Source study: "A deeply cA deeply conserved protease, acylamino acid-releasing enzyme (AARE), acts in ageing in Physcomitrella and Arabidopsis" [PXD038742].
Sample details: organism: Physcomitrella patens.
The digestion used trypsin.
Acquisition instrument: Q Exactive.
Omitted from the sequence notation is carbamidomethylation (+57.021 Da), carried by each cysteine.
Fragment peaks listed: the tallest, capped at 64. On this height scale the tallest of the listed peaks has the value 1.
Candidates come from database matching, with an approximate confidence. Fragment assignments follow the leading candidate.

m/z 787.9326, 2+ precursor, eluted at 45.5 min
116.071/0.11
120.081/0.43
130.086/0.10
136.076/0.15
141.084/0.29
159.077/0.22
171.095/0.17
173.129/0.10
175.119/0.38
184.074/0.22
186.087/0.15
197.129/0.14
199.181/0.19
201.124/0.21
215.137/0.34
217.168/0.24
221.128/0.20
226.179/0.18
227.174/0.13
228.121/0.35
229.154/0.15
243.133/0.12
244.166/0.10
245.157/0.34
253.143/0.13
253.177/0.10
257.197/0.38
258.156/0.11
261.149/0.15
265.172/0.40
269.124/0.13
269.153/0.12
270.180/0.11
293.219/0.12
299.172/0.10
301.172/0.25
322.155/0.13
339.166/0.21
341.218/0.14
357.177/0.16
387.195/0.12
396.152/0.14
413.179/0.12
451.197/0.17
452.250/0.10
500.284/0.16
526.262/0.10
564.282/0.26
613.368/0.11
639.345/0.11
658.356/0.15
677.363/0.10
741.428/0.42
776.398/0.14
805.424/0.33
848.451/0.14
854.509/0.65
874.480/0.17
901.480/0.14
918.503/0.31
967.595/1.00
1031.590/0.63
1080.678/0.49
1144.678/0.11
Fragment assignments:
m/z 175.119: y(1)
m/z 258.156: y(2)-CH4SO
m/z 299.172: internal GQI
m/z 322.155: y(2)
m/z 413.179: b(5)-H2O
m/z 451.197: y(3)
m/z 500.284: y(4)-CH4SO
m/z 526.262: b(6)-H2O
m/z 564.282: y(4)
m/z 613.368: y(5)-CH4SO
m/z 639.345: b(7)-H2O
m/z 677.363: y(5)
m/z 741.428: y(6)-CH4SO
m/z 805.424: y(6)
m/z 854.509: y(7)-CH4SO
m/z 901.480: y(7)-NH3
m/z 918.503: y(7)
m/z 967.595: y(8)-CH4SO
m/z 1031.590: y(8)
m/z 1080.678: y(9)-CH4SO
m/z 1144.678: y(9)
Assignment: GSTGQILLQLLEM[+15.9949]R
Conf.: very strong, 99%
Chemical formula: C67H119N19O22S | Theoretical neutral mass: 1573.8498 Da | Precursor error: +0.6 ppm | Matched intensity: 43% | Cleavages seen: 9 of 13 | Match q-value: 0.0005 | Protein: Small ribosomal subunit protein uS4c (rps4, Q6YXP3) | Residues: 77-90 | Order taken from the database: G1-Q5